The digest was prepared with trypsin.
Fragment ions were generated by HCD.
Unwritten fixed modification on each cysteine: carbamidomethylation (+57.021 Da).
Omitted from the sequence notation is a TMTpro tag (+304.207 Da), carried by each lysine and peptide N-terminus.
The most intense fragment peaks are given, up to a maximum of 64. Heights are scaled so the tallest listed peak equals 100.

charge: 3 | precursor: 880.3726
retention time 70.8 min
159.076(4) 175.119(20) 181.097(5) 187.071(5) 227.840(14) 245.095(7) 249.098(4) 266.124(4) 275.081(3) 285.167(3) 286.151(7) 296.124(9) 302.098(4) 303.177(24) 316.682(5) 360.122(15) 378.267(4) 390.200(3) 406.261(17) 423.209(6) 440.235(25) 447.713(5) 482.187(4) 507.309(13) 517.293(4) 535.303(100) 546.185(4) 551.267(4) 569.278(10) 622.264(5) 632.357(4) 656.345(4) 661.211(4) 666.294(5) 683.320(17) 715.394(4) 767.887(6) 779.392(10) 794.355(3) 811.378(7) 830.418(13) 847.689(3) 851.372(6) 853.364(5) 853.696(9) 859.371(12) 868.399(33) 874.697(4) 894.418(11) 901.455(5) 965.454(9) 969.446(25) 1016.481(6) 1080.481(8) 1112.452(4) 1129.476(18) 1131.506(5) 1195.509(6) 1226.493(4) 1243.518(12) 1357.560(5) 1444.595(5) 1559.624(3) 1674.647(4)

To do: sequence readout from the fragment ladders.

The precursor at m/z 880.3726 with charge 3+ has a neutral mass of 2638.096 Da.

Take water plus a proton (19.018) as the start and read the y series from the C-terminus:
y1 175.119: +156.101 = R
y2 303.177: +128.058 = Q
y3 440.235: +137.058 = H
y4 569.278: +129.043 = E
y5 683.320: +114.042 = N
y6 811.378: +128.058 = Q
y7 868.399: +57.021 = G
y8 969.446: +101.047 = T
y9 1129.476: +160.030 = C(+57.02)
y10 1243.518: +114.042 = N
y11 1357.560: +114.042 = N
y12 1444.595: +87.035 = S
y13 1559.624: +115.029 = D
y14 1674.647: +115.023 = D
From the end of the y ladder to the whole peptide (MH+): 964.46 = a stretch of undetermined residues

b ladder, read from the N-terminal end, beginning with a proton (1.007):
b1 406.261: +405.254 = T with the terminal +304.21
b2 535.303: +129.042 = E
b3 632.357: +97.054 = P
b4 779.392: +147.035 = M(+15.99)
b5 894.418: +115.026 = D
b6 965.454: +71.036 = A
b7 1080.481: +115.027 = D
b8 1195.509: +115.028 = D

The peptide in the match is TEPM(ox)DADDSNNCTGQNEHQR, at 2638.094 Da by calculation.

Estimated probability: 99%
Identified fragments:
| m/z | ion |
|---|---|
| 159.076 | TG internal |
| 175.119 | y1 |
| 187.071 | DA internal |
| 245.095 | PM(ox) internal |
| 266.124 | HQ internal |
| 275.081 | NC internal |
| 285.167 | y2-18 |
| 286.151 | y2-17 |
| 302.098 | DAD internal |
| 303.177 | y2 |
| 360.122 | PM(ox)D internal |
| 378.267 | a1 |
| 406.261 | b1 |
| 423.209 | y3-17 |
| 440.235 | y3 |
| 507.309 | a2 |
| 517.293 | b2-18 |
| 535.303 | b2 |
| 546.185 | PM(ox)DAD internal |
| 551.267 | y4-18 |
| 569.278 | y4 |
| 622.264 | y10^2 |
| 632.357 | b3 |
| 661.211 | PM(ox)DADD internal |
| 666.294 | y5-17 |
| 683.320 | y5 |
| 715.394 | b4-64 |
| 779.392 | b4 |
| 794.355 | y6-17 |
| 811.378 | y6 |
| 830.418 | b5-64 |
| 851.372 | y7-17 |
| 868.399 | y7 |
| 874.697 | parent-17^3 |
| 894.418 | b5 |
| 901.455 | b6-64 |
| 965.454 | b6 |
| 969.446 | y8 |
| 1016.481 | b7-64 |
| 1080.481 | b7 |
| 1112.452 | y9-17 |
| 1129.476 | y9 |
| 1131.506 | b8-64 |
| 1195.509 | b8 |
| 1226.493 | y10-17 |
| 1243.518 | y10 |
| 1357.560 | y11 |
| 1444.595 | y12 |
| 1559.624 | y13 |
| 1674.647 | y14 |